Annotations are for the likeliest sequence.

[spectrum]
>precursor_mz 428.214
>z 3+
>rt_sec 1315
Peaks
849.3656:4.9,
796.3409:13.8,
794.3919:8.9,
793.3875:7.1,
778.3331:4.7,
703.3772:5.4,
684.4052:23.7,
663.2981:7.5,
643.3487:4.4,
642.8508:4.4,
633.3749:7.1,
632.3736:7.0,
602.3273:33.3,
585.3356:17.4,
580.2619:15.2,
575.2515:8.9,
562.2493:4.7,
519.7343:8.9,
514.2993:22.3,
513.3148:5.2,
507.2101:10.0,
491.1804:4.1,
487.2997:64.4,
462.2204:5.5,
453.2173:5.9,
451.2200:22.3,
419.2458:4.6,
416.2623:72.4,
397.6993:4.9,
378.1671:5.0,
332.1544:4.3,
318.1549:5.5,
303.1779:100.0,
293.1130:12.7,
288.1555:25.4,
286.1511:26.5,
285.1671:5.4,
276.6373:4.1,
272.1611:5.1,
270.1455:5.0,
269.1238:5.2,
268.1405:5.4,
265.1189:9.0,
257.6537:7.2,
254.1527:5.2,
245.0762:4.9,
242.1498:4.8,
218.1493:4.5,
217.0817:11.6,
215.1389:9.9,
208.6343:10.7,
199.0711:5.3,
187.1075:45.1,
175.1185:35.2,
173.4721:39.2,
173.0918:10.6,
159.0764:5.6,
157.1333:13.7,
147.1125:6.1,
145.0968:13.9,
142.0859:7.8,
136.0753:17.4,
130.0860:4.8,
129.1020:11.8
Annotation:
175.1185 → y(1)+
303.1779 → y(2)+
416.2623 → y(3)+
208.6343 → y(3)++
487.2997 → y(4)+
602.3273 → y(5)+
703.3772 → y(6)+
288.1555 → b(2)+
451.2200 → b(3)+
580.2619 → b(4)+
796.3409 → b(6)+
285.1671 → y(2)-H2O+
286.1511 → y(2)-NH3+
270.1455 → b(2)-H2O+
562.2493 → b(4)-H2O+
663.2981 → b(5)-H2O+
332.1544 → b(5)-H2O++
778.3331 → b(6)-H2O+
849.3656 → b(7)-H2O+
199.0711 → int TD-H2O
217.0817 → int TD
242.1498 → int IQ
265.1189 → int YE-CO
293.1130 → int YE
136.0753 → imm Y
Matches:
  TK(cm)YETDAIQR: favoured
Neutral mass: 1281.620 Da

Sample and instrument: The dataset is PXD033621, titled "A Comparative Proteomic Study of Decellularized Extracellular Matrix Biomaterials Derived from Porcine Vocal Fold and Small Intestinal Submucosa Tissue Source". The sample under study is from Sus scrofa. Conditions of this sample: material: vocal fold; treatment: native (not decellularized). The digest was prepared with trypsin. Spectra were acquired on Orbitrap Fusion.